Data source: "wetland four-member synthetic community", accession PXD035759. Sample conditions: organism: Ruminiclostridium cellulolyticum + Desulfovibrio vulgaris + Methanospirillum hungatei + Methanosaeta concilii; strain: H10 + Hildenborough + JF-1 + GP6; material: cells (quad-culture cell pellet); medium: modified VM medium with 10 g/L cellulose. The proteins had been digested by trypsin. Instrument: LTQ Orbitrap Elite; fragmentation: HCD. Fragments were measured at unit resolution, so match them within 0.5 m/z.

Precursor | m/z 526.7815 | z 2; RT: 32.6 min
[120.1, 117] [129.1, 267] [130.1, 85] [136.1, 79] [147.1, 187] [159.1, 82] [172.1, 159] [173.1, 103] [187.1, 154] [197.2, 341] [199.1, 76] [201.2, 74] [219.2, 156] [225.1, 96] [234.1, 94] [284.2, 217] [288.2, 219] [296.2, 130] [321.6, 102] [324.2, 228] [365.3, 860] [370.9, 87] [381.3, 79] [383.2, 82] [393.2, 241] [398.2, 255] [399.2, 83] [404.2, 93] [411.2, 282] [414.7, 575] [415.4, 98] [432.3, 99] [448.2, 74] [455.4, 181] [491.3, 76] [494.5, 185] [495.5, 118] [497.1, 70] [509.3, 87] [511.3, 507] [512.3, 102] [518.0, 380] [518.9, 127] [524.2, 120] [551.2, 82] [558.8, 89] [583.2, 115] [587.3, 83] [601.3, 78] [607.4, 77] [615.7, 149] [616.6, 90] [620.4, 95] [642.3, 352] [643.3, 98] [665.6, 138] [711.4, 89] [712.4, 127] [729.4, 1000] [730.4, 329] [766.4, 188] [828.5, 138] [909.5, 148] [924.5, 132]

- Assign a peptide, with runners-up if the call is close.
  [Gln->pyro-Glu]-QIVSMLNHK (99%)

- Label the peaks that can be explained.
  147.1 y1+; 197.2 a2+; 225.1 b2+; 284.2 y2+; 296.2 a3+; 324.2 b3+; 365.3 y6++; 381.3 y3-NH3+; 383.2 a4+; 393.2 b4-H2O+; 398.2 y3+; 399.2 y3+ 13C; 411.2 b4+; 414.7 y7++; 511.3 y4+; 512.3 y4+ 13C; 518.0 precursor-H2O++; 524.2 b5-H2O+; 642.3 y5+; 643.3 y5+ 13C; 711.4 y6-H2O+; 712.4 y6-NH3+; 729.4 y6+; 730.4 y6+ 13C; 828.5 y7+; 924.5 y8-NH3+

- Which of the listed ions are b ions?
  b2, b3 and b4.

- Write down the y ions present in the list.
  y1, y2, y3, y4, y5, y6 and y7.

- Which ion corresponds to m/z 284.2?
  The peak at m/z 284.2 is y2+: the last 2 residues (HK), charge 1+.

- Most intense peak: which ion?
  m/z 729.4 is labelled y6+, which refers to the last 6 residues (SMLNHK), charge 1+.